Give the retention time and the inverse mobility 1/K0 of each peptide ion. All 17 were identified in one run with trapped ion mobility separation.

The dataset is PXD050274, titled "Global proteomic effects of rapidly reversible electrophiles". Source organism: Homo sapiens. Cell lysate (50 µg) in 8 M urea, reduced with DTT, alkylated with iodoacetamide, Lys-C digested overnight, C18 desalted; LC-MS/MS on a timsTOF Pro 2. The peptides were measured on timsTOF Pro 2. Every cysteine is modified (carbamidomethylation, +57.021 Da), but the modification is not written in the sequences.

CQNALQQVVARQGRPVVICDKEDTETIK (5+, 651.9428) RT 29.1 min; 1/K0 = 0.946
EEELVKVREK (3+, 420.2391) RT 17.3 min; 1/K0 = 0.712
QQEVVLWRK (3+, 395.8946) RT 25.3 min; 1/K0 = 0.718
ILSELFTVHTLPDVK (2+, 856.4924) RT 40.0 min; 1/K0 = 1.139
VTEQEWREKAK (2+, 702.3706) RT 15.8 min; 1/K0 = 0.990
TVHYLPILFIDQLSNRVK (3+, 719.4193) RT 44.5 min; 1/K0 = 1.005
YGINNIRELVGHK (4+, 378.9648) RT 30.0 min; 1/K0 = 0.709
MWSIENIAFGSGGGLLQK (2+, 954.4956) RT 47.3 min; 1/K0 = 1.144
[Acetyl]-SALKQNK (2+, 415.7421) RT 20.7 min; 1/K0 = 0.788
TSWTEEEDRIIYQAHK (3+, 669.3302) RT 29.9 min; 1/K0 = 0.914
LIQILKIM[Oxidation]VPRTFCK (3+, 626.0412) RT 40.1 min; 1/K0 = 0.861
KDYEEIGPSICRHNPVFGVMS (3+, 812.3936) RT 33.4 min; 1/K0 = 0.948
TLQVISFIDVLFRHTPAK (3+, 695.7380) RT 51.0 min; 1/K0 = 0.930
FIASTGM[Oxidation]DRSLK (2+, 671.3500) RT 20.0 min; 1/K0 = 1.008
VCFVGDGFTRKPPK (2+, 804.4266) RT 24.6 min; 1/K0 = 1.099
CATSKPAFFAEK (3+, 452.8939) RT 23.4 min; 1/K0 = 0.824
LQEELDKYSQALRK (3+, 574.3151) RT 26.3 min; 1/K0 = 0.864